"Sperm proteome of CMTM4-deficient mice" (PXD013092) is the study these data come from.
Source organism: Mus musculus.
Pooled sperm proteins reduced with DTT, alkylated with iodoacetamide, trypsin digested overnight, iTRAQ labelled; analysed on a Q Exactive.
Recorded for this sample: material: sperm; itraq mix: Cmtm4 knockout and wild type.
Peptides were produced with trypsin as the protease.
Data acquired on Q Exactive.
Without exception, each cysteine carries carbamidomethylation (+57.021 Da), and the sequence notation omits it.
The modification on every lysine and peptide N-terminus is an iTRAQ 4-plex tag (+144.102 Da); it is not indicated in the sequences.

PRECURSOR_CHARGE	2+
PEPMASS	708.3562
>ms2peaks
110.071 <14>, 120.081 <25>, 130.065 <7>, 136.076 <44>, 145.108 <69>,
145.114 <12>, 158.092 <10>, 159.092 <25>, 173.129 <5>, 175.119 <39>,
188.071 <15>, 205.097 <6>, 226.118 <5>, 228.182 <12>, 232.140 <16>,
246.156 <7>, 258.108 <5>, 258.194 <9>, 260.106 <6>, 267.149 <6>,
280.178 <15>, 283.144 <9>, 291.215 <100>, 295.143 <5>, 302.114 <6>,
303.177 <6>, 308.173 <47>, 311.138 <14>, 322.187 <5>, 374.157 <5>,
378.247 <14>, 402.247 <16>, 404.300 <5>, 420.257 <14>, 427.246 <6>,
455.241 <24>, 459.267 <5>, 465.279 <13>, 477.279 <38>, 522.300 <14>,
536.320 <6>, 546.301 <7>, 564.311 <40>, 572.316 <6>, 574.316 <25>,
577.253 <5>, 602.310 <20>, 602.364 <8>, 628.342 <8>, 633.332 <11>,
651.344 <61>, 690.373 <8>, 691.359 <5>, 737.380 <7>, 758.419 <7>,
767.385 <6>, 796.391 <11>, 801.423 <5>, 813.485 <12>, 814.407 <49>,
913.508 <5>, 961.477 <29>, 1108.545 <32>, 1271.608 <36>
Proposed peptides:
#1 YFFYSSGEK | 99%
Calculated mass: 1414.7013 Da | Matched intensity: 65% | Bonds covered: 8 of 8 | Observed mass: 1414.698 Da | Residues the ladder does not order: none
Annotated peaks:
imm(F)	120.081
imm(Y)	136.076
whole tag	145.108
internal-FF-CO	267.149
a(1)	280.178
internal-FY-CO	283.144
y(1)	291.215
internal-FF	295.143
b(1)	308.173
internal-FY	311.138
y(2)-H2O	402.247
y(2)	420.257
a(2)	427.246
b(2)	455.241
y(3)-H2O	459.267
y(3)	477.279
y(4)-H2O	546.301
y(4)	564.311
a(3)	574.316
b(3)	602.310
y(5)-H2O	633.332
y(5)	651.344
y(6)-H2O	796.391
y(6)	814.407
y(7)	961.477
y(8)	1108.545